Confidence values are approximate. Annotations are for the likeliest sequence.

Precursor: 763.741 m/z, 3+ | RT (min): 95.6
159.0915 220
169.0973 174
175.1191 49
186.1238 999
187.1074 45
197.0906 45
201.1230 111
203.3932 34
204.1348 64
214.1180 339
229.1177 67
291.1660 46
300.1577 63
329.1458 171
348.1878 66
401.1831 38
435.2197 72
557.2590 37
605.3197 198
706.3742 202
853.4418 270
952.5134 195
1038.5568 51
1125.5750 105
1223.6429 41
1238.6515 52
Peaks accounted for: 186.1238 (a_2) | 187.1074 (y_2-NH3) | 197.0906 (b_2-NH3) | 201.1230 (int SL) | 204.1348 (y_2) | 214.1180 (b_2) | 229.1177 (int DL) | 291.1660 (y_3) | 329.1458 (b_3) | 348.1878 (y_4) | 435.2197 (y_5) | 557.2590 (b_5) | 605.3197 (y_7) | 706.3742 (y_8) | 853.4418 (y_9) | 952.5134 (y_10) | 1038.5568 (y_20++) | 1238.6515 (b_11)
Best match: NVDLDIPRDSLVVFTGLSGSGK
Estimated probability: 50%
Other candidates: NVDIDIPRDSLVVFTGLSGSGK, probability 50%
Observed mass: 2288.201 Da

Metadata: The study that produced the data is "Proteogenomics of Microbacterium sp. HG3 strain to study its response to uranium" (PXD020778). The material is from Microbacterium sp. Conditions of this sample: strain: HG3. Protease for the digest: trypsin. Note that the instrument was Q Exactive HF.